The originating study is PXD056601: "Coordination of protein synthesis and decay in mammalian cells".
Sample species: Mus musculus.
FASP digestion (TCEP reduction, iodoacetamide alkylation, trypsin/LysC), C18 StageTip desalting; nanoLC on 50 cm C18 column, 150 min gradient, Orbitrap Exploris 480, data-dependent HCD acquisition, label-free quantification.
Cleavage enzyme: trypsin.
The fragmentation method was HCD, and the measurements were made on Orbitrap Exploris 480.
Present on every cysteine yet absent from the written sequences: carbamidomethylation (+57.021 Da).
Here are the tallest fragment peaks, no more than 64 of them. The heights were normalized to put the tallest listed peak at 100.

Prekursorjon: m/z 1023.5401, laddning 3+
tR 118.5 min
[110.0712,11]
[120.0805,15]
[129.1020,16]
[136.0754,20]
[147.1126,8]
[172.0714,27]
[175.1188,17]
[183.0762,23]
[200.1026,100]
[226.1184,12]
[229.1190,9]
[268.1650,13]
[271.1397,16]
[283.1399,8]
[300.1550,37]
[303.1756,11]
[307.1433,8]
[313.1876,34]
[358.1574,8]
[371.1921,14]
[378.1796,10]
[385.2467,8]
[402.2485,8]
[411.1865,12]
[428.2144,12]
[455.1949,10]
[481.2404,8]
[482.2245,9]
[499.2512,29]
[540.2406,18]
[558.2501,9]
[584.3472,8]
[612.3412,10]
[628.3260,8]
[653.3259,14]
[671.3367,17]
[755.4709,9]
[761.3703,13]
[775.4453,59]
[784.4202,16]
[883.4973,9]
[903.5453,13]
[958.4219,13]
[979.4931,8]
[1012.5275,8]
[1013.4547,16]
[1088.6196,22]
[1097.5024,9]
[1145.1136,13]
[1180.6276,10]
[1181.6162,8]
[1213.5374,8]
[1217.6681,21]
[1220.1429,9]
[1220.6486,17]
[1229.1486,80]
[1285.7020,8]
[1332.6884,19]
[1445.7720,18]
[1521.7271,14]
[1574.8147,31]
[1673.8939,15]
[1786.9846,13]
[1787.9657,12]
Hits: {"AQIADLPAGSSGTILVELDEGQKPYLVQR": 0.90}
Chemical formula: C135H222N36O45
Theoretical neutral mass: 3067.6190 Da
Bond coverage: 18 of 28
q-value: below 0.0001
Neutral mass: 3067.598 Da
Interpreted peaks: 136.0754 is Imm-Y, 175.1188 is y1, 183.0762 is b2-NH3, 200.1026 is b2, 226.1184 is PAG internal, 229.1190 is DL internal, 300.1550 is IAD internal, 303.1756 is y2, 313.1876 is b3, 385.2467 is GTIL internal, 402.2485 is y3, 428.2144 is QIAD internal, 481.2404 is b5-H2O, 482.2245 is b5-NH3, 499.2512 is b5, 612.3412 is b6, 775.4453 is y6, 903.5453 is y7, 1088.6196 is y9, 1145.1136 is y21(2+), 1180.6276 is y22(2+), 1217.6681 is y10, 1220.1429 is y23-H2O(2+), 1220.6486 is y23-NH3(2+), 1229.1486 is y23(2+), 1285.7020 is y24(2+), 1332.6884 is y11, 1445.7720 is y12, 1574.8147 is y13, 1673.8939 is y14, 1786.9846 is y15